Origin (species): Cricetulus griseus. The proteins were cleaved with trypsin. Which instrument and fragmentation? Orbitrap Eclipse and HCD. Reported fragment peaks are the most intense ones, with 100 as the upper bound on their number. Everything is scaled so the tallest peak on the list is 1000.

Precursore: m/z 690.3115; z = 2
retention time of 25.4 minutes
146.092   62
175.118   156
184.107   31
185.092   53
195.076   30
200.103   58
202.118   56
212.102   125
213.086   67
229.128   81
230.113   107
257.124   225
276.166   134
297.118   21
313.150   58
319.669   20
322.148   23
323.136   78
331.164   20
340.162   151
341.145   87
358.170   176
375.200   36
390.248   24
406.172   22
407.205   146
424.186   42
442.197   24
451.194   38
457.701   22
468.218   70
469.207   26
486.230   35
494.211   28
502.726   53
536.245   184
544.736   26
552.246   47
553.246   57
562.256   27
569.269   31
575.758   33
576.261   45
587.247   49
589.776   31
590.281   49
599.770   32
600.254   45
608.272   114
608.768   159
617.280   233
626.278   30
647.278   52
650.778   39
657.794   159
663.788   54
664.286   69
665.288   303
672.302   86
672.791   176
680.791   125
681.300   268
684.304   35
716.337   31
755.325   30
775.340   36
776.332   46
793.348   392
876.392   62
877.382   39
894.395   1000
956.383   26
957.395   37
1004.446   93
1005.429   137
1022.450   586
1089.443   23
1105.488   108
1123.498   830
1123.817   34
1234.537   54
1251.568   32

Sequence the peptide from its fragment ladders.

Neutral mass 1378.608 Da (precursor m/z 690.3115, 2+).

y series, C-terminal end first, starting from the mass of water plus a proton (19.018):
y1 175.118: +156.100 = R
y2 276.166: +101.048 = T
y3 407.205: +131.039 = M
y4 536.245: +129.040 = E
y5 665.288: +129.043 = E
y6 793.348: +128.060 = Q
y7 894.395: +101.047 = T
y8 1022.450: +128.055 = Q
y9 1123.498: +101.048 = T
y10 1251.568: +128.070 = Q
End of the y ladder to MH+: 128.05 = a gap consistent with Q, or A + G

b-ion ladder, read starting at the N-terminus, from a single proton (1.007):
b? 257.124: +256.117 = a mass that would fit Q + Q
b? 358.170: +101.046 = T
b? 486.230: +128.060 = Q

Result: (128.05 Da)QTQTQEEMTR, incomplete where a mass is shown.

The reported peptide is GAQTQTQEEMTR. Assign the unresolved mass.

- GA: calculated 128.059, observed 128.05
Peptide mass: 1378.615 Da (calculated).

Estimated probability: 0.99
Annotation: 894.395 is y(7); 1123.498 is y(9); 1022.450 is y(8); 793.348 is y(6); 665.288 is y(5); 681.300 is precursor-H2O^2; 617.280 is y(10)-H2O^2; 257.124 is b(3); 536.245 is y(4); 358.170 is b(4); 175.118 is y(1); 340.162 is b(4)-H2O; 407.205 is y(3); 1005.429 is y(8)-NH3; 276.166 is y(2); 212.102 is internal-QT-H2O; 1105.488 is y(9)-H2O; 230.113 is internal-QT; 1004.446 is y(8)-H2O; 341.145 is b(4)-NH3; 229.128 is a(3); 468.218 is b(5)-H2O; 876.392 is y(7)-H2O; 200.103 is internal-AQ; 553.246 is y(9)-H2O^2; 202.118 is internal-QT-CO; 1234.537 is y(10)-NH3; 502.726 is y(8)-H2O^2; 647.278 is y(5)-H2O; 775.340 is y(6)-H2O; 486.230 is b(5); 1251.568 is y(10); 569.269 is b(6)-H2O; 626.278 is y(10)^2; 562.256 is y(9)^2; 956.383 is b(9)-NH3; 469.207 is b(5)-NH3